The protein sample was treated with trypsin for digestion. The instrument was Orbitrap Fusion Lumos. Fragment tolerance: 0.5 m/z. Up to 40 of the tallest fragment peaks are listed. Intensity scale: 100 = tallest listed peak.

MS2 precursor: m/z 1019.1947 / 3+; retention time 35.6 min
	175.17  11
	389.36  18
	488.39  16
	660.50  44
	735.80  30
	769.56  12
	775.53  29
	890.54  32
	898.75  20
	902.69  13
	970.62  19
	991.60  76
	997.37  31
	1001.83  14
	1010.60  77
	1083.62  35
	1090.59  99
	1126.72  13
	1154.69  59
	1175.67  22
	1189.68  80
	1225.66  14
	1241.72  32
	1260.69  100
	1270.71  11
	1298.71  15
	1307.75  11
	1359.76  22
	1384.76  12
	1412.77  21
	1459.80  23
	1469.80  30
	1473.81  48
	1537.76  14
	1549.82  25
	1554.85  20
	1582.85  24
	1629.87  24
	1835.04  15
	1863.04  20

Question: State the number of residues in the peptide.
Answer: 30 residues in total.

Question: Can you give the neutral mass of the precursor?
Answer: It comes to 3054.562 Da, via (m/z − 1.00728) × 3.

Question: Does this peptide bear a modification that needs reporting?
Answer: No, none to report.

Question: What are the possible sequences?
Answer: AIQSAVERDLASGNGINVAVVTDDGVDITR, probability 99%

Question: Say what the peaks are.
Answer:
ion	m/z
y1	175.17
y3	389.36
y6	660.50
y7	775.53
y8	890.54
y9	991.60
y10	1090.59
y11	1189.68
y12	1260.69
y13	1359.76
y14	1473.81
b9	970.62
b11	1154.69
b12	1241.72
b13	1298.71
b14	1412.77
b15	1469.80
b15++	735.80
b16	1582.85
b18++	898.75
a11	1126.72
a13	1270.71
a14	1384.76
a16	1554.85
b10 or b22++	1083.62